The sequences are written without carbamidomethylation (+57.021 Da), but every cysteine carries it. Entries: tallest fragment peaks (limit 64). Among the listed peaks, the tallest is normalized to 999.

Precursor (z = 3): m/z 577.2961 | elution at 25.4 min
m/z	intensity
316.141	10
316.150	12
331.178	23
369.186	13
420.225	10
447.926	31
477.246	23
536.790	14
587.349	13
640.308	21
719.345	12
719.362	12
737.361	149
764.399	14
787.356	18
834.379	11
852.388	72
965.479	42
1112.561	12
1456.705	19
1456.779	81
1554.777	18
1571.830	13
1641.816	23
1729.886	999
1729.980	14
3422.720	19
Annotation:
* 587.35 = y5
* 536.79 = y9++
* 1456.78 = y12
* 1571.83 = y13
* 787.36 = b7
* 1456.71 = b13
* 1554.78 = y13-NH3
* 1641.82 = y14-NH3
* 640.31 = b6-H2O
* 1729.89 = precursor
Matches:
#1 ASDDRLEAERLEAVR, 0.90
Mods: none
Molecular formula: C70H120N24O27
Precursor mass error: -5.2 ppm
Intensity explained: 72%
Bonds covered: 6 of 14
Source protein: histidine kinase (CCNA_03675, A0A0H3CCT3)
Protein positions: 7-21
Species: Caulobacter vibrioides

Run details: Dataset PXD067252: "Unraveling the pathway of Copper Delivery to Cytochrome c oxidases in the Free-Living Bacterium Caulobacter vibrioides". The sample analysed here came from Caulobacter vibrioides NA1000. Conditions of this sample: strain: NA1000; material: whole cells. Digestion protease: trypsin. Mass spectrometer: timsTOF Pro.